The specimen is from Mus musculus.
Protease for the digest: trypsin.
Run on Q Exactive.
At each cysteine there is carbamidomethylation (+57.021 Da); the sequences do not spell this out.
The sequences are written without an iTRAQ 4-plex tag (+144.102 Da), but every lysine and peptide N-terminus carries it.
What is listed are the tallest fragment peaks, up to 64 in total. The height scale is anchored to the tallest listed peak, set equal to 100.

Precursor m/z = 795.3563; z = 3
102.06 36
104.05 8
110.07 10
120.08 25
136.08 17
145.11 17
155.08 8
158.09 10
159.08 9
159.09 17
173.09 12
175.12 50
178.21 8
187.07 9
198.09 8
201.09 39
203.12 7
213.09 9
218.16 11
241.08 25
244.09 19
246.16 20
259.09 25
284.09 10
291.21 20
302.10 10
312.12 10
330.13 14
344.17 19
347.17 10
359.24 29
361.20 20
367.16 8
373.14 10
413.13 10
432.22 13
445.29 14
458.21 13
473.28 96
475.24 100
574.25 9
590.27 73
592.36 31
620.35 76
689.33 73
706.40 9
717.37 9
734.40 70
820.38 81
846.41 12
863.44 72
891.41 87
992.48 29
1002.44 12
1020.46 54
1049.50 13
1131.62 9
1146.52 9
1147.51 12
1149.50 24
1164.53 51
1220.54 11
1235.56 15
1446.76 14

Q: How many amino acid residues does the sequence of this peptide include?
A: 19 residues long.

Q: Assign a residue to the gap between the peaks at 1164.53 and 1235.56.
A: Here the gap is 71.03, a match for alanine (A) with its residue mass of 71.04.

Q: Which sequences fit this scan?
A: TLNFNEEGDAEEAMVDNWR (firm)

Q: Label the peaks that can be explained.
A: y3 = 475.24 | b3 = 473.28 | y7 = 891.41 | y6 = 820.38 | b4 = 620.35 | y4 = 590.27 | y5 = 689.33 | b6 = 863.44 | b5 = 734.40 | y8 = 1020.46 | b9 = 1164.53 | y1 = 175.12 | int(AE) = 201.09 | E immonium = 102.06 | a4 = 592.36 | b7 = 992.48 | b2 = 359.24 | int(EE-H2O) = 241.08 | F immonium = 120.08 | int(EE) = 259.09 | y9 = 1149.50 | b1 = 246.16 | y2 = 361.20 | int(NE) = 244.09 | y2-NH3 = 344.17 | cleaved tag = 145.11 | W immonium = 159.09 | b10 = 1235.56 | int(AEE) = 330.13 | a3 = 445.29 | y3-NH3 = 458.21 | b8 = 1049.50 | b6-NH3 = 846.41 | y8-H2O = 1002.44 | b9-NH3 = 1147.51 | int(AE-CO) = 173.09 | a1 = 218.16 | y10 = 1220.54 | int(EGD) = 302.10 | int(AEE-H2O) = 312.12 | int(NEE) = 373.14 | int(EGD-H2O) = 284.09 | y1-NH3 = 158.09 | a5 = 706.40 | int(EG) = 187.07 | int(EG-CO) = 159.08 | b5-NH3 = 717.37 | b9-H2O = 1146.52 | M immonium = 104.05